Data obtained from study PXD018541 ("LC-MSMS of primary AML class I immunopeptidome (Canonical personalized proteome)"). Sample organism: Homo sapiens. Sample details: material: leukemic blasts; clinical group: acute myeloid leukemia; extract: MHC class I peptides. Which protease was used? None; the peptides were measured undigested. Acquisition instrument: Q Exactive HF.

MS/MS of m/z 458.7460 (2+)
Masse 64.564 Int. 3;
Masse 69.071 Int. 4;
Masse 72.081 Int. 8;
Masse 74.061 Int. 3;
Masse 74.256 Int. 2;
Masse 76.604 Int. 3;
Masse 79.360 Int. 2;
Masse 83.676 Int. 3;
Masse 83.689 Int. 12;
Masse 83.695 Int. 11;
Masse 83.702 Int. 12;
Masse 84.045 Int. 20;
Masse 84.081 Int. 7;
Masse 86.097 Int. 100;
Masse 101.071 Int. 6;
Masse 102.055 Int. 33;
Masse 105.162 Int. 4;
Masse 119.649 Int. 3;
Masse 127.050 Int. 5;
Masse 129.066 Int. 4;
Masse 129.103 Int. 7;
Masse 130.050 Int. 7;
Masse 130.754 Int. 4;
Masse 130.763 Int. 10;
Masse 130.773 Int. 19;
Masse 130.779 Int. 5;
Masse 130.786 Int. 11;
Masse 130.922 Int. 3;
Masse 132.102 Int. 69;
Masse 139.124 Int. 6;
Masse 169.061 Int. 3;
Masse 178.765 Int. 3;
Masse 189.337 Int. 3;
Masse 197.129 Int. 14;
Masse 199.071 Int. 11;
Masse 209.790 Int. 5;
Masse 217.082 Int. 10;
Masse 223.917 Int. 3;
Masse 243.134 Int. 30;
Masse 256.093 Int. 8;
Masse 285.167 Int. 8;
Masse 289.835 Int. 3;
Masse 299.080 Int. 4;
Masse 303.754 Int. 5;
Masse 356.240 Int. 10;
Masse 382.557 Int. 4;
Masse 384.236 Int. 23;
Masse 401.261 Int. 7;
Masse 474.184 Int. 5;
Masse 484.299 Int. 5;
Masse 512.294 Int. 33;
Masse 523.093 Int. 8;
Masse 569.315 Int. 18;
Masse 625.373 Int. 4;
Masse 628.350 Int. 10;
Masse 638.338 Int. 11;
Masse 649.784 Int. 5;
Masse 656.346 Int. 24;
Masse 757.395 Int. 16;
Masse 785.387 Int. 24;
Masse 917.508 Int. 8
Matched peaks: L/I immonium (86.097), y1 (132.102), E immonium (102.055), b4 (512.294), y2-H2O (243.134), b6 (656.346), b7 (785.387), b3 (384.236), E-H2O immonium (84.045), b5 (569.315), a7 (757.395), int SE-H2O (199.071), b6-H2O (638.338), int SE (217.082), a3 (356.240), a6 (628.350), b2 (285.167), V immonium (72.081), Q immonium (101.071), a4 (484.299)
Rank 1: RQVQGSEI (99%)
Modifications: none; Chemical formula: C37H65N13O14; Mass error: +0.1 ppm; Backbone bonds with an ion: 6 of 7; Neutral mass: 915.477 Da; Residues the ladder does not order: R1-Q2